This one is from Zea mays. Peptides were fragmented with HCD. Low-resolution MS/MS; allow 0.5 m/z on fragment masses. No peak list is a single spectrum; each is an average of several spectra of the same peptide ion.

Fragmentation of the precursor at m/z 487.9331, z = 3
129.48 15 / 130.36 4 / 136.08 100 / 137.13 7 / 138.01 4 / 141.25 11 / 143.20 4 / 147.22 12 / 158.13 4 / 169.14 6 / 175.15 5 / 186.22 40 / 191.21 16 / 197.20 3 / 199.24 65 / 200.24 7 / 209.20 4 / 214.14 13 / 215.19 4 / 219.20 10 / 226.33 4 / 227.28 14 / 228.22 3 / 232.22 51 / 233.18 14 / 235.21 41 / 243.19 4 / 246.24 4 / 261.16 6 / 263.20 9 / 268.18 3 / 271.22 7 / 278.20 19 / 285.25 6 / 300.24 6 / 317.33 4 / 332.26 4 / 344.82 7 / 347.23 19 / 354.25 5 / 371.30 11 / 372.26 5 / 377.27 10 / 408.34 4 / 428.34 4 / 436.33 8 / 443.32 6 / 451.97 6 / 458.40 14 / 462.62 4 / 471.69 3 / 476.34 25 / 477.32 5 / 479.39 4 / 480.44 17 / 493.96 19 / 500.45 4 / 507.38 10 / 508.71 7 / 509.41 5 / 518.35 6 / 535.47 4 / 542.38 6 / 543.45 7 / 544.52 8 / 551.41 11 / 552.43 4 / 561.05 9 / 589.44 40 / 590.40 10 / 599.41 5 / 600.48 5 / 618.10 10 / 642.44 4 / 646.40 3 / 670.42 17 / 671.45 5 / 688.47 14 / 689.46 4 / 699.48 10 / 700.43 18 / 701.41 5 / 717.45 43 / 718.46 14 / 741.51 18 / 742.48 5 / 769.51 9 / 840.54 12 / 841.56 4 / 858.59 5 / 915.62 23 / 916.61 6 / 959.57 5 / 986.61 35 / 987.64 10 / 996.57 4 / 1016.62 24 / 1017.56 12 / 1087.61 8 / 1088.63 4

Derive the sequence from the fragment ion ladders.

Given a precursor m/z of 487.9331 and a charge of 3+, the neutral mass equals 1460.777 Da.

y ladder (C-terminus first), start = water + proton (19.018):
y1 147.22: +128.20 = K/Q
y2 246.24: +99.02 = V
y3 317.33: +71.09 = A
y4 480.44: +163.11 = Y
y5 551.41: +70.97 = A
y6 688.47: +137.06 = H
y8 858.59: +170.12 = a gap that fits A + V, or G + L/I (order open)
y9 915.62: +57.03 = G
y10 986.61: +70.99 = A
From the last y ion to the intact peptide (MH+): 475.17 = unidentified residues

The b ions, taken from the N-terminus, build up from a proton (1.007):
b2 263.20: +262.19 = a gap that fits D + F, or D + M(+15.99), or M + M, or V + Y (order open)
b3 377.27: +114.07 = N
b4 476.34: +99.07 = V

From these steps alone: {262.19}NVAG{170.12}HAYAV(K/Q).

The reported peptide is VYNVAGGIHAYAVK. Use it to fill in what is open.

Gap 262.19 -> VY (262.132)
Gap 170.12 -> GI (170.106)
Calculated mass 1460.778 Da; observed 1460.777 Da.

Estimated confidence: near certain
Marked peaks:
| m/z | ion |
|---|---|
| 136.08 | Y immonium |
| 235.21 | a2 |
| 986.61 | y10 |
| 476.34 | b4 |
| 915.62 | y9 |
| 493.96 | y10(2+) |
| 480.44 | y4 |
| 670.42 | y6-18 |
| 688.47 | y6 |
| 458.40 | y9(2+) or b4-18 |
| 147.22 | y1 |
| 551.41 | y5 |
| 987.64 | y10 M+1 |
| 377.27 | b3 |
| 263.20 | b2 |
| 543.45 | y11(2+) |
| 916.61 | y9 M+1 |
| 477.32 | b4 M+1 |
| 858.59 | y8 |
| 246.24 | y2 |
| 689.46 | y6 M+1 |
| 317.33 | y3 |
| 552.43 | y5 M+1 |